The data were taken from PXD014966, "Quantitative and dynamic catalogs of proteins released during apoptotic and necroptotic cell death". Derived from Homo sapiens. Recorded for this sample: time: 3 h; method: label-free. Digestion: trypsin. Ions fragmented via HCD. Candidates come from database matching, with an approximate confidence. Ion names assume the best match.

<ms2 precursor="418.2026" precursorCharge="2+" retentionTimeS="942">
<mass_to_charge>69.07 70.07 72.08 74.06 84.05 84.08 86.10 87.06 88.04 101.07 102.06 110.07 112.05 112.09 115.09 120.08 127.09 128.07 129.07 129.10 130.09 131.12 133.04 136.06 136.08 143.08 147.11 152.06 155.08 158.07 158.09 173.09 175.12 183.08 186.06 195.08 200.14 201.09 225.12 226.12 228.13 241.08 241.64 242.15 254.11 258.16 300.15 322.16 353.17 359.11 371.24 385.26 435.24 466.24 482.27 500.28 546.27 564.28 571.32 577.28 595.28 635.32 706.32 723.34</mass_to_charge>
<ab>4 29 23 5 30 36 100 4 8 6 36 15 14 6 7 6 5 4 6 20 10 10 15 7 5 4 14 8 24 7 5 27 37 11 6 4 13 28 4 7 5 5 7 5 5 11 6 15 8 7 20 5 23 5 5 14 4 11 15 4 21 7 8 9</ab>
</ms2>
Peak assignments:
175.12 y1 +R
322.16 y2 +M(ox)
435.24 y3 +I
564.28 y4 +E
635.32 y5 +A
201.09 b2 +EA
158.09 y1-NH3
258.16 y2-CH4SO
371.24 y3-CH4SO
500.28 y4-CH4SO
546.27 y4-H2O
571.32 y5-CH4SO
183.08 b2-H2O
254.11 b3-H2O
102.06 a1
173.09 a2
84.05 E-H2O immonium
86.10 L/I immonium
112.09 R-NH3 immonium
ID: EAAEIM(ox)R (very high)
Precursor mass error: +0.1 ppm
Explained intensity: 49%
Bonds covered: 5 of 6
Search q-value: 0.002
Protein match: MAP kinase-activated protein kinase 3 (MAPKAPK3, Q16644)
Protein's organism: Homo sapiens
Measured neutral mass: 834.391 Da